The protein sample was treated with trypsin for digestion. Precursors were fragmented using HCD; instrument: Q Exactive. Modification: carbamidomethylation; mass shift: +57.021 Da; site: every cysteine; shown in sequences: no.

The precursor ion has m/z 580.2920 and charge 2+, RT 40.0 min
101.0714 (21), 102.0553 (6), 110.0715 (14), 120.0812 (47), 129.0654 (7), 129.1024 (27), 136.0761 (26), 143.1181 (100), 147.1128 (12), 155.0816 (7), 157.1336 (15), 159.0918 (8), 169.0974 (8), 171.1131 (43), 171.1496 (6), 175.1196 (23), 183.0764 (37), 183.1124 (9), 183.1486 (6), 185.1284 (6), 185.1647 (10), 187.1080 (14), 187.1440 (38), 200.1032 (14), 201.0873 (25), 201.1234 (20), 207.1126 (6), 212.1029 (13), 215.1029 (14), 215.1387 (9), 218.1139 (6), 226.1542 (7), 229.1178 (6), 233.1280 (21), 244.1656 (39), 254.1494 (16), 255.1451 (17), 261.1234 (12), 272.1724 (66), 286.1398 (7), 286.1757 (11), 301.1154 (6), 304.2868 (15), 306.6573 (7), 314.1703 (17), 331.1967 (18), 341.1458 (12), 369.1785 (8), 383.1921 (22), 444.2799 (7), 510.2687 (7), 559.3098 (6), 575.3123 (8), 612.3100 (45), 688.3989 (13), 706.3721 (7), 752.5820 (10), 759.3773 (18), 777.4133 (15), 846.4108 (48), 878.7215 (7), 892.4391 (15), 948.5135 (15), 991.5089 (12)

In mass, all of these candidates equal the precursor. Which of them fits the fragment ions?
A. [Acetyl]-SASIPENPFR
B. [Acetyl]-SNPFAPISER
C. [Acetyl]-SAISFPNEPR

C fits best.

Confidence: firm, 99%
Annotation: {"a1": 102.0553, "F immonium": 120.0812, "y1": 175.1196, "b2-H2O": 183.0764, "b2": 201.0873, "y2-NH3": 255.1451, "y2": 272.1724, "a3": 286.1757, "y5²⁺": 306.6573, "b3": 314.1703, "PNE internal": 341.1458, "b4-H2O": 383.1921, "y5": 612.3100, "b7": 759.3773, "y7": 846.4108}